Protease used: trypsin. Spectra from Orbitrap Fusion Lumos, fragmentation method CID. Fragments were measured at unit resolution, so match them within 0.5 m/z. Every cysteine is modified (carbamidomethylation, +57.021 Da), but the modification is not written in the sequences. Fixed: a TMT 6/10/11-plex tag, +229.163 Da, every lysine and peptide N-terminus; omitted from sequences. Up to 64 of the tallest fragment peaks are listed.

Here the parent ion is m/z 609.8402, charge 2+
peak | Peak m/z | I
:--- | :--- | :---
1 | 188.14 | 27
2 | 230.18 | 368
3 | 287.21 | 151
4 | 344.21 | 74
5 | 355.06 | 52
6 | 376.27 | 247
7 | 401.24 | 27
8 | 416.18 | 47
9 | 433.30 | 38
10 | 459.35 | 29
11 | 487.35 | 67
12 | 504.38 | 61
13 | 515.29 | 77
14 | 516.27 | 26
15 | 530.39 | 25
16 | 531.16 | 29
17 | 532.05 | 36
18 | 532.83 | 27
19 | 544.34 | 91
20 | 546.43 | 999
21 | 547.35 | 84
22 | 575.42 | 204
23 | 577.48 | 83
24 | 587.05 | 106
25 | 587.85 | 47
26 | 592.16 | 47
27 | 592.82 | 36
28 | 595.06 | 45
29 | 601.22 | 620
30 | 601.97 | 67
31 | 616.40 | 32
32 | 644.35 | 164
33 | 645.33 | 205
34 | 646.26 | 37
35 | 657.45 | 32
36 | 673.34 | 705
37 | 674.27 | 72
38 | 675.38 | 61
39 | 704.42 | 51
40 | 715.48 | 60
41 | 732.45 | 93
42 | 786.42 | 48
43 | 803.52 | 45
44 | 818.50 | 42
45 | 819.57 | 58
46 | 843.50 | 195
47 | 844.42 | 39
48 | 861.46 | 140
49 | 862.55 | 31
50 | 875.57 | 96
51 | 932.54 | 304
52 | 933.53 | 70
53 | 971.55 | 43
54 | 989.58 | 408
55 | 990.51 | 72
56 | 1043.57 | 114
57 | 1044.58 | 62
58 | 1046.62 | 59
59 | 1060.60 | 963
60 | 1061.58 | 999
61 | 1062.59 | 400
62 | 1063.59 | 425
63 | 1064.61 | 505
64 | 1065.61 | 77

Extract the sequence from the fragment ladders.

Precursor neutral mass is 1217.666 Da (m/z 609.8402, charge state 2+).

Starting from water plus a proton (19.018), the y series reads from the C-terminus:
y1 376.27: +357.25 = K(+229.16)
y2 433.30: +57.03 = G
y3 546.43: +113.13 = tentatively L/I
y? 732.45: +186.02 = a gap (could be W, or A + D, or E + G, or S + V, in either order)
y? 819.57: +87.12 = S
y? 932.54: +112.97 = tentatively L/I
The last y ion falls 286.13 short of MH+, which corresponds to G with the terminal +229.16

b series, N-terminal end first, starting from the mass of a proton (1.007):
b1 287.21: +286.20 = G with the terminal +229.16
b3 487.35: +200.14 = a gap (could be A + E, or L/I + S, or T + V, in either order)
b4 544.34: +56.99 = G
b5 673.34: +129.00 = E
b6 786.42: +113.08 = tentatively L/I
b7 843.50: +57.08 = G
Delta mass, final b ion to full peptide (MH+ minus water): 357.16 = K(+229.16)

Together the steps give G<112.97>SGE<113.08>GK, with each open stretch written as its mass.

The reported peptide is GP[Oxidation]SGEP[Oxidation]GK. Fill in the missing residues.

P[Oxidation] accounts for the 112.97 gap (calc. 113.048).
P[Oxidation] accounts for the 113.08 gap (calc. 113.048).
Its calculated mass is 1217.666 Da, and the precursor gives 1217.666.

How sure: probable
Fragment annotation: 287.21 (b1), 376.27 (y1), 433.30 (y2), 459.35 (a3), 487.35 (b3), 544.34 (b4), 546.43 (y3), 547.35 (y3 13C), 601.22 (precursor-H2O^2), 645.33 (a5), 657.45 (y4-H2O), 673.34 (b5), 674.27 (b5 13C), 715.48 (y5-NH3), 732.45 (y5), 786.42 (b6), 819.57 (y6), 843.50 (b7), 844.42 (b7 13C), 932.54 (y7), 933.53 (y7 13C)